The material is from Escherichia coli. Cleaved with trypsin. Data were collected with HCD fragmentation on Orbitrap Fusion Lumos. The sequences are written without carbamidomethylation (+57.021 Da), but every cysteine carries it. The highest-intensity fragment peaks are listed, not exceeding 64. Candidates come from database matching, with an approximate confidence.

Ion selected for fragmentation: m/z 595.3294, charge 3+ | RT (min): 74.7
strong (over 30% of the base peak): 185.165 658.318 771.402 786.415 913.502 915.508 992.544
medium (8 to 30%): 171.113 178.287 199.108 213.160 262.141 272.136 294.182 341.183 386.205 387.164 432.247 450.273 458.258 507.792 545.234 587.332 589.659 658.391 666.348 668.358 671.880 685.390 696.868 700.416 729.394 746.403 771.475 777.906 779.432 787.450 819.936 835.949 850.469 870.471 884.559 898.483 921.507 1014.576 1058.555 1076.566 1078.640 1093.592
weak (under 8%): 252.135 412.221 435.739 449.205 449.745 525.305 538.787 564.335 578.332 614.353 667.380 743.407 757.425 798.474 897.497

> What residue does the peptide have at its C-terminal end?
Residue: arginine (R).

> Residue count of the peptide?
16 residues long.

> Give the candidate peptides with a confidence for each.
1) LVNDTYGHLIGDVVLR	99%

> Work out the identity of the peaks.
185.165 (a2) | 213.160 (b2) | 589.659 (precursor-NH3(3+)) | 658.391 (y6) | 671.880 (y12(2+)) | 729.394 (y13(2+)) | 771.475 (y7) | 777.906 (y14-NH3(2+)) | 786.415 (y14(2+)) | 835.949 (y15(2+)) | 884.559 (y8) | 1078.640 (y10)

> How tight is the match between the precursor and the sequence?
Theory gives m/z 595.3282; the error is then +2.0 ppm.

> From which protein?
Diguanylate cyclase DgcZ (dgcZ, P31129), residues 171 to 186.